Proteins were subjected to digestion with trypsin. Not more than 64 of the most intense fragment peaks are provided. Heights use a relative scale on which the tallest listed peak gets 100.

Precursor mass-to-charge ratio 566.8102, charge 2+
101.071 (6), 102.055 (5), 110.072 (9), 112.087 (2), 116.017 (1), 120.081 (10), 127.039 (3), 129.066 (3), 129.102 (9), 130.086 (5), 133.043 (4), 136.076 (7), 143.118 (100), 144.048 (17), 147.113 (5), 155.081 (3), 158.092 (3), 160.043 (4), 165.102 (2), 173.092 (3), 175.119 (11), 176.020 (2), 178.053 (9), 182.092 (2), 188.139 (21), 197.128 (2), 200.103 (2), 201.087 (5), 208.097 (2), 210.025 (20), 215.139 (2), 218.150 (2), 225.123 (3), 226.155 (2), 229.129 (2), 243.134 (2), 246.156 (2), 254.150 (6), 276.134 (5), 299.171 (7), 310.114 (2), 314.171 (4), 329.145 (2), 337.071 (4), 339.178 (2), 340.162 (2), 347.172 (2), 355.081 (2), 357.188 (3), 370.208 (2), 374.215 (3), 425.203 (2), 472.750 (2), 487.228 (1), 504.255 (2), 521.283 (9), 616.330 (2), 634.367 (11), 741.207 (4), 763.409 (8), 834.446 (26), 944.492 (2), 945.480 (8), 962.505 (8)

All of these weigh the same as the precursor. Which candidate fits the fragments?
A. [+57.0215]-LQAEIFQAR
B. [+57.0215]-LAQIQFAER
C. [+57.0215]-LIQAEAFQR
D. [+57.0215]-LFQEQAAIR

Answer: A, [+57.0215]-LQAEIFQAR.

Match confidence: 90%
Matched peaks: y1 at 175.119, y2 at 246.156, y3 at 374.215, y4 at 521.283, y5 at 634.367, y6 at 763.409, y7 at 834.446, y8 at 962.505, b2 at 299.171, b3 at 370.208, y1-NH3 at 158.092, y2-NH3 at 229.129, y3-NH3 at 357.188, y4-NH3 at 504.255, y8-H2O at 944.492, y8-NH3 at 945.480, y8-H2O++ at 472.750, a1 at 143.118, internal AE-CO at 173.092, internal QA at 200.103, internal AE at 201.087, internal EI-CO at 215.139, internal EI-H2O at 225.123, internal EI at 243.134, internal FQ at 276.134, internal AEI at 314.171, internal QAE at 329.145, internal FQA at 347.172, Q immonium at 101.071, E immonium at 102.055, R-NH3 immonium at 112.087, F immonium at 120.081